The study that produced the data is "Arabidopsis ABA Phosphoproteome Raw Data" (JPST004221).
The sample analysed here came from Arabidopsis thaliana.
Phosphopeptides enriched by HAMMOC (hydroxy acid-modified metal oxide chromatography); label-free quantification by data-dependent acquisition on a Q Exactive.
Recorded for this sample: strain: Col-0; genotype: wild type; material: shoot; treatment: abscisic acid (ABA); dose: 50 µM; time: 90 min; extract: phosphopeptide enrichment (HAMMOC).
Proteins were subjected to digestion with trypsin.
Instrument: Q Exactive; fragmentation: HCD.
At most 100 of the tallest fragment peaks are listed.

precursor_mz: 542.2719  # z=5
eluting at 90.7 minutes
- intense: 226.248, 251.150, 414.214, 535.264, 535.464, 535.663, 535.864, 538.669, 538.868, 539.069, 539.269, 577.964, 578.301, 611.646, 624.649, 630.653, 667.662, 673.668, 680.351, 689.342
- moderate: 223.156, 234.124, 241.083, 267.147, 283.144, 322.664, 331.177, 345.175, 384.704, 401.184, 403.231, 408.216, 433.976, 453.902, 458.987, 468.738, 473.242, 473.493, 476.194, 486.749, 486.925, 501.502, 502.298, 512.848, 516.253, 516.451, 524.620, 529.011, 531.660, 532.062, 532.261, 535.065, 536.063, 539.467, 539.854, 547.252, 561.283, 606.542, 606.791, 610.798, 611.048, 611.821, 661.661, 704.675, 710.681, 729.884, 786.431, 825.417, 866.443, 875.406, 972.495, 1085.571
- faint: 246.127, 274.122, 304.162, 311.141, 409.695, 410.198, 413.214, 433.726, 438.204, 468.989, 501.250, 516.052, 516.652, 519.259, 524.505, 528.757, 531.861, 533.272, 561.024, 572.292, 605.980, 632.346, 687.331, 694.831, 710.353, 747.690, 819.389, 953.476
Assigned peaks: 304.162 is y2, 403.231 is y3, 502.298 is y4, 384.704 is y6^2, 825.417 is y7, 413.214 is y7^2, 972.495 is y8, 486.749 is y8^2, 1085.571 is y9, 611.821 is y10^2, 408.216 is y10^3, 680.351 is y11^2, 453.902 is y11^3, 729.884 is y12^2, 486.925 is y12^3, 786.431 is y13^2, 524.620 is y13^3, 866.443 is y14^2, 577.964 is y14^3, 611.646 is y15^3, 630.653 is y16^3, 673.668 is y17^3, 251.150 is b2, 414.214 is b3, 561.283 is b4, 689.342 is b5, 345.175 is b5^2, 409.695 is b6^2, 875.406 is b7, 438.204 is b7^2, 401.184 is b6-NH3^2, 223.156 is a2, 538.669 is prec-H2O^5, 538.868 is prec-NH3^5, 246.127 is internal C[+57.0215]I-CO, 274.122 is internal C[+57.0215]I, 283.144 is internal YF-CO, 311.141 is internal YF, 410.198 is b6^2 iso1, 539.069 is prec-NH3^5 iso1, 539.269 is prec-NH3^5 iso2, 539.467 is prec-NH3^5 iso3, 578.301 is y14^3 iso1
Potential peptides:
1. LHYFQEGTC[+57.0215]IVHHLFGHEVVER (0.99)
Elemental formula: C123H179N35O33S | Precursor mass error: +3.9 ppm | Explained intensity: 59% | Bond coverage: 18 of 21 | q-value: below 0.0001 | Order taken from the database: L1-H2, H17-E18, E21-R22